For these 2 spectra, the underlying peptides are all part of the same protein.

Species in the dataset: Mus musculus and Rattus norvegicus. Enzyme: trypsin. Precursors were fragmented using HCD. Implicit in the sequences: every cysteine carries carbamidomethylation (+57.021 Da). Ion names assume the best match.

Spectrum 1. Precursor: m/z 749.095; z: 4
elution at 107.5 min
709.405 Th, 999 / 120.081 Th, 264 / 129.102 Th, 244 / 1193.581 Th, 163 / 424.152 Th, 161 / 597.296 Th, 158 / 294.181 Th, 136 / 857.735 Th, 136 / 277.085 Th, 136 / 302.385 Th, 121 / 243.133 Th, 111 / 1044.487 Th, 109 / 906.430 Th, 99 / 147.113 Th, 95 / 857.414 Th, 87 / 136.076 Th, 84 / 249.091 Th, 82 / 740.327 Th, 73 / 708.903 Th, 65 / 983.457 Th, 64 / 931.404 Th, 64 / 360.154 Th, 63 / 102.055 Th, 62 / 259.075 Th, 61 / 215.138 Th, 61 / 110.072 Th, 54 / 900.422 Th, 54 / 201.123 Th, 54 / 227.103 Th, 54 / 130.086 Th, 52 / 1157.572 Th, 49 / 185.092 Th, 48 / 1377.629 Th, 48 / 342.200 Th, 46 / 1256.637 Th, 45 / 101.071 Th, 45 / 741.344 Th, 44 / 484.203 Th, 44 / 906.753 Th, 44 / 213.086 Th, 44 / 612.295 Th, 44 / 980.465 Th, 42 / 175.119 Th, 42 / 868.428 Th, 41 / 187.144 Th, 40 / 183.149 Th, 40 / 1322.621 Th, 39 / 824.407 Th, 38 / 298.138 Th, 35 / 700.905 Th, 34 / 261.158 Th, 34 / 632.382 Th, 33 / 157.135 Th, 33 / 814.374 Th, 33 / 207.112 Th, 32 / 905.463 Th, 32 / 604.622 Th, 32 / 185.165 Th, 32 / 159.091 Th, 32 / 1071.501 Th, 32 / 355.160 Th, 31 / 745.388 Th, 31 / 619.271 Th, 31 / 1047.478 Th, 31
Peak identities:
101.071	Q immonium
102.055	E immonium
120.081	F immonium
129.102	y(1)-H2O
130.086	y(1)-NH3
147.113	y(1)
213.086	b(2)-CH4SO
249.091	a(2)
259.075	b(2)-H2O
277.085	b(2)
294.181	y(2)
298.138	int. AEP
355.160	int. PEQ
360.154	b(3)-CH4SO
424.152	b(3)
484.203	int. PEQE
597.296	y(10)²⁺
604.622	y(16)³⁺
612.295	int. PEQEK
619.271	int. PSSFAE
740.327	y(6)
814.374	y(14)²⁺
857.414	y(22)³⁺
857.735	y(22)³⁺ M+1
868.428	y(7)
906.430	y(16)²⁺
983.457	y(8)
1193.581	y(10)
1322.621	y(11)
Peptide candidates:
- M(ox)EFPEQEKFPSSFAEPLDKGEMEFK [firm]

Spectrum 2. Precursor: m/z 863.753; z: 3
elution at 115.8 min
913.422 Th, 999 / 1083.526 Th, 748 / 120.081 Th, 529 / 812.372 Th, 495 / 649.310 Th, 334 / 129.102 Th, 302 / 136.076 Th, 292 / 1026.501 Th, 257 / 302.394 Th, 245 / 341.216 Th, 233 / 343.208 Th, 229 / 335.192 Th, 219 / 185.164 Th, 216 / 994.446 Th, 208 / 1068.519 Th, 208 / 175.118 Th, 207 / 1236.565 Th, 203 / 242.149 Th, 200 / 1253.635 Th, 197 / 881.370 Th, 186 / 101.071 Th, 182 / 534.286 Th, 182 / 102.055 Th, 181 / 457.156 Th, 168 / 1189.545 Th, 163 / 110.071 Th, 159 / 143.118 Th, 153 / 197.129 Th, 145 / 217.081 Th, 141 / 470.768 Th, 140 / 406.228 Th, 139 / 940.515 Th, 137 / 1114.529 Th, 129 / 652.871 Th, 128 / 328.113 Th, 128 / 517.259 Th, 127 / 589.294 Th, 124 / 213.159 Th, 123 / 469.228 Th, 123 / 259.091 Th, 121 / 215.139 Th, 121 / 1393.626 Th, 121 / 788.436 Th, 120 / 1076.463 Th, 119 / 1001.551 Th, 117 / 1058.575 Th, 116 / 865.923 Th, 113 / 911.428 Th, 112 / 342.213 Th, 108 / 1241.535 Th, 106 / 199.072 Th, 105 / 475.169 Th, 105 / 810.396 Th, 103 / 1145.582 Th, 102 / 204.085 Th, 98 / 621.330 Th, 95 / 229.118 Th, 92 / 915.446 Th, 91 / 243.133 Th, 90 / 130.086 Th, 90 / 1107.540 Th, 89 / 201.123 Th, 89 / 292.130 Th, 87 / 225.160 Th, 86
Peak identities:
101.071	Q immonium
102.055	a(1)
120.081	F immonium
129.102	y(1)-H2O
130.086	y(1)-NH3
136.076	Y immonium
197.129	int. IT-H2O
199.072	b(2)-H2O
201.123	int. VE-CO
215.139	int. IT
217.081	b(2)
229.118	int. VE
243.133	int. EL
259.091	int. EE
328.113	b(3)-H2O
335.192	y(3)
341.216	int. GLGI
342.213	int. GGKV
406.228	y(4)
457.156	b(4)-H2O
475.169	b(4)
517.259	y(5)-NH3
534.286	y(5)
649.310	y(6)
812.372	y(7)
913.422	y(8)
1026.501	y(9)
1076.463	b(10)
1083.526	y(10)
1189.545	b(11)
1253.635	y(12)
1393.626	b(13)
Peptide candidates:
- ESEEMGGKVELFGLGITYDQASTK [firm]

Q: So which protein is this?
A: Microtubule-associated protein 2 (Map2, P20357, Mus musculus).